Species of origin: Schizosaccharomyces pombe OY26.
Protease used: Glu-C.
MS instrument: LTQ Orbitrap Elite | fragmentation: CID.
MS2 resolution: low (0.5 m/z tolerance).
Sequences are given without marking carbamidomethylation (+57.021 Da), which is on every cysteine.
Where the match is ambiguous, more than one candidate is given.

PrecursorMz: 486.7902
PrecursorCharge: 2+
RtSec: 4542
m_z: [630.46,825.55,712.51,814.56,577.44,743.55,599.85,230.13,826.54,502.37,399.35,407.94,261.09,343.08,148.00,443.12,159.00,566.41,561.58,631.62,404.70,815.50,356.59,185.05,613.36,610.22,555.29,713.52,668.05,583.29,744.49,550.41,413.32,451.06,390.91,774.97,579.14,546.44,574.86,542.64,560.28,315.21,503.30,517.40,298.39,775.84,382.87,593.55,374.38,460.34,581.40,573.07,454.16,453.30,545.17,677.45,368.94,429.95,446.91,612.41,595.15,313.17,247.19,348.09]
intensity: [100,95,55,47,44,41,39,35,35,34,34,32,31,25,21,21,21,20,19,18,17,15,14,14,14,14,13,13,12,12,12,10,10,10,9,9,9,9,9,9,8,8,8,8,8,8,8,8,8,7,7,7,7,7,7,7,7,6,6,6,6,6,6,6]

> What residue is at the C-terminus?
E, that is, glutamate.

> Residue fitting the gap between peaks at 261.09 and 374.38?
The step is 113.29; leucine or isoleucine (L/I) has residue mass 113.08 and matches it.

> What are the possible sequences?
* SAALQKLLE - 0.99

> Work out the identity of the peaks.
148.00  y1
159.00  b2
230.13  b3
261.09  y2
374.38  y3
407.94  y7^2
453.30  b5-18
502.37  y4
503.30  y4 iso1
581.40  b6-18
612.41  y5-18
613.36  y5-17
630.46  y5
631.62  y5 iso1
712.51  b7
713.52  b7 iso1
743.55  y6
744.49  y6 iso1
814.56  y7
815.50  y7 iso1
825.55  b8
826.54  b8 iso1

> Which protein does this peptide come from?
Small ribosomal subunit protein eS12A (rps1201, O14062), residues 133 to 141.

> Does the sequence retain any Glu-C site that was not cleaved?
No.

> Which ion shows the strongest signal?
The peak at m/z 630.46 is the ion y5, which here means the last 5 residues (QKLLE), charge 1+.

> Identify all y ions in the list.
y1, y2, y3, y4, y5, y6 and y7.